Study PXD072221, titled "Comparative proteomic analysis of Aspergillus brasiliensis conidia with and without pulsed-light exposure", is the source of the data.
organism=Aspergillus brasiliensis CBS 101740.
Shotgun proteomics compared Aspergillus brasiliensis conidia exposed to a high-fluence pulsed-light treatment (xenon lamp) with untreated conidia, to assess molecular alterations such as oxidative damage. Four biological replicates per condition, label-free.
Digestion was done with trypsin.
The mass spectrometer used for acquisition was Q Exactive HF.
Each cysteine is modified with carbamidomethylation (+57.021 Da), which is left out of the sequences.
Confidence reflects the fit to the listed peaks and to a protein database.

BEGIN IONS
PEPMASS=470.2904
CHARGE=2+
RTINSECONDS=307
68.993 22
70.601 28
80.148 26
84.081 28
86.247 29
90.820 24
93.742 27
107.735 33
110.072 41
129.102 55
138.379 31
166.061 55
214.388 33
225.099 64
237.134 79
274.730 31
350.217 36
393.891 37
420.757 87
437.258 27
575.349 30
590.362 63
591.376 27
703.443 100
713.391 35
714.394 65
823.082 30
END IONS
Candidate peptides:
#1 VHLSTVRK | 0.99
PTMs: none
Formula: C41H74N14O11
Calculated monoisotopic mass: 938.5661 Da
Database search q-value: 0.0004
Protein's organism: Aspergillus brasiliensis
Residues the ladder does not order: T5-K8
Marked peaks: 590.362 y5+, 703.443 y6+, 420.757 y7++, 237.134 b2+, 350.217 b3+, 437.258 b4+, 129.102 y1-H2O+, 84.081 imm(K-NH3), 110.072 imm(H)